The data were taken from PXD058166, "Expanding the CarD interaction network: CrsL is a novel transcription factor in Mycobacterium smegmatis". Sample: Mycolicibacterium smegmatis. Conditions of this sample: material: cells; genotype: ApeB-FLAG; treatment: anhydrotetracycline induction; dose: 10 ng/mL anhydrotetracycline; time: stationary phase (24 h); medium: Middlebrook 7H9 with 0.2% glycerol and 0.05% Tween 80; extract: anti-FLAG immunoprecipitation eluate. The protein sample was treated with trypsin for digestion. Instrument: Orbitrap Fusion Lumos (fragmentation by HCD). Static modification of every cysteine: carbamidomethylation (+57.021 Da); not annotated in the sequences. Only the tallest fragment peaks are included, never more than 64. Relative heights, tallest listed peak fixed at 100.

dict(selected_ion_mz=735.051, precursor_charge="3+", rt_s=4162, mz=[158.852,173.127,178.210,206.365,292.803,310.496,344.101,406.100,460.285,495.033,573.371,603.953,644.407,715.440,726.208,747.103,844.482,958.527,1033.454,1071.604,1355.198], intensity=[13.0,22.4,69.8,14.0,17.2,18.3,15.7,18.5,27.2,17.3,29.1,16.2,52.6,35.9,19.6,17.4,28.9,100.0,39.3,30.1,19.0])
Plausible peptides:
* TVGM(+15.99)SGADLANVINEAALLTAR 0.90
Formula: C92H159N27O33S; Calculated monoisotopic mass: 2202.1314 Da; Explained intensity: 59%; Source protein: ATP-dependent zinc metalloprotease FtsH (ftsH, I7GG40); Location: 364-385; Neutral mass: 2202.131 Da; Residues the ladder does not order: T1-N11, L19-R22
Explained peaks: 173.13 (a2) | 460.29 (y4) | 573.37 (y5) | 644.41 (y6) | 715.44 (y7) | 844.48 (y8) | 958.53 (y9) | 1033.45 (b11) | 1071.60 (y10)